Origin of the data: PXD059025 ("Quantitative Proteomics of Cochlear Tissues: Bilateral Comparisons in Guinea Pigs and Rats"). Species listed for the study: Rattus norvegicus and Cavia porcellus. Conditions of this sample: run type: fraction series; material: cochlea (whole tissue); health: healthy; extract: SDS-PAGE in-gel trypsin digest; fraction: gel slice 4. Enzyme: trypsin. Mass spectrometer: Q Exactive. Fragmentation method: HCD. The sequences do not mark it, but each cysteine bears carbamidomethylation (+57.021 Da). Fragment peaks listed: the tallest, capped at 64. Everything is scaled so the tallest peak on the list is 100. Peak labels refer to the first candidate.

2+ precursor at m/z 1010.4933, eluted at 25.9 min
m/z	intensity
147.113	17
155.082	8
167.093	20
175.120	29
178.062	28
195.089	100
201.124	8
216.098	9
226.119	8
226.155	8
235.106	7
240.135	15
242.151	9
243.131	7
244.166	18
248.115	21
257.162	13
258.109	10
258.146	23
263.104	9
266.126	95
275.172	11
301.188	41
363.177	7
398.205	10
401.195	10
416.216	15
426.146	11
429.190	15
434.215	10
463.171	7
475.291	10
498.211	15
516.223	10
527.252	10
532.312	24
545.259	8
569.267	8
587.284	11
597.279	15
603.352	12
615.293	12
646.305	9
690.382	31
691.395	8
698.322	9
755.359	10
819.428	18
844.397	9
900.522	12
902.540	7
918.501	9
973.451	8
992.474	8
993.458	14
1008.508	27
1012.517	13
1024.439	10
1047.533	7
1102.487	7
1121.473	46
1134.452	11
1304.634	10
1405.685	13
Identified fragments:
- 147.113: y1 +K
- 275.172: y2 +Q
- 475.291: y4 +SL
- 532.312: y5 +G
- 603.352: y6 +A
- 690.382: y7 +S
- 819.428: y8 +E
- 918.501: y9 +V
- 1047.533: y10 +E
- 1304.634: y13 +GAE
- 1405.685: y14 +T
- 195.089: b2 +GH
- 266.126: b3 +A
- 429.190: b4 +Y
- 516.223: b5 +S
- 615.293: b6 +V
- 844.397: b9 +TGA
- 973.451: b10 +E
- 1102.487: b11 +E
- 257.162: y2-H2O
- 258.146: y2-NH3
- 248.115: b3-H2O
- 498.211: b5-H2O
- 597.279: b6-H2O
- 698.322: b7-H2O
- 755.359: b8-H2O
- 167.093: a2
- 401.195: a4
- 201.124: int VT
- 216.098: int SAG
- 242.151: int LQ
- 258.109: int GAE
Top hit: GHAYSVTGAEEVESAGSLQK (near certain, 99%)
Share of listed intensity explained: 57%
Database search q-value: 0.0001
Source protein: Calpain-2 catalytic subunit (CAPN2, H0VWP6)
Protein positions: 261-280
Observed mass: 2018.972 Da
Order taken from the database: G1-H2, G8-A9, S17-L18